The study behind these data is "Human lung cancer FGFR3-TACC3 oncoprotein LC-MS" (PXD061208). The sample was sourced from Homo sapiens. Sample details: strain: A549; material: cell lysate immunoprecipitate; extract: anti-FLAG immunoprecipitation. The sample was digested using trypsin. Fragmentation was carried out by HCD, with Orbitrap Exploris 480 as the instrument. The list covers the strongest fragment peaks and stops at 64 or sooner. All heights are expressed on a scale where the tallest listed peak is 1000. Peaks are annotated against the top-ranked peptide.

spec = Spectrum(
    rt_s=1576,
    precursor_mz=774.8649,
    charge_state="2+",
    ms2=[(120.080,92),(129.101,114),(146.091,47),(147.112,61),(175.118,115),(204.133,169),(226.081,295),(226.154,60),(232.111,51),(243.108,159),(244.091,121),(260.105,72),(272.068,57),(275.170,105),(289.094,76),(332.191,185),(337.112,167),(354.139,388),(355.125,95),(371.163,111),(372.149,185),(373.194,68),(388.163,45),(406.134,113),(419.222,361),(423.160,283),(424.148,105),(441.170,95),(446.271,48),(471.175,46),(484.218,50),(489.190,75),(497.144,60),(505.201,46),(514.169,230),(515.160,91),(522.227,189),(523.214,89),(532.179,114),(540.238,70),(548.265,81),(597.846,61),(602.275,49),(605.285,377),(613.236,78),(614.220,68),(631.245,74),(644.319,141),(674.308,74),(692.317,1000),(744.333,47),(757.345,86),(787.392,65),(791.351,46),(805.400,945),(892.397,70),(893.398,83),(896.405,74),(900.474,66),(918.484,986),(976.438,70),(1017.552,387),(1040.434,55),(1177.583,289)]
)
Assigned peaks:
mz,ion
147.112,y1 +K
204.133,y2 +G
275.170,y3 +A
332.191,y4 +G
419.222,y5 +S
548.265,y6 +E
605.285,y7 +G
692.317,y8 +S
805.400,y9 +I
918.484,y10 +I
1017.552,y11 +V
1177.583,y12 +C[+57.0215]
244.091,b2 +EN
372.149,b3 +Q
532.179,b4 +C[+57.0215]
631.245,b5 +V
744.333,b6 +I
129.101,y1-H2O
674.308,y8-H2O
787.392,y9-H2O
900.474,y10-H2O
644.319,y13-H2O++
226.081,b2-H2O
354.139,b3-H2O
355.125,b3-NH3
514.169,b4-H2O
613.236,b5-H2O
614.220,b5-NH3
232.111,internal C[+57.0215]V-CO
243.108,internal NQ
260.105,internal C[+57.0215]V
289.094,internal QC[+57.0215]
388.163,internal QC[+57.0215]V
Candidates:
- ENQC[+57.0215]VIISGESGAGK	almost certain
Modified residues: carbamidomethylation on C4; Chemical formula: C62H105N19O25S; Calculated monoisotopic mass: 1547.7250 Da; Backbone bonds with an ion: 13 of 14; Measured neutral mass: 1547.715 Da; Order taken from the database: E1-N2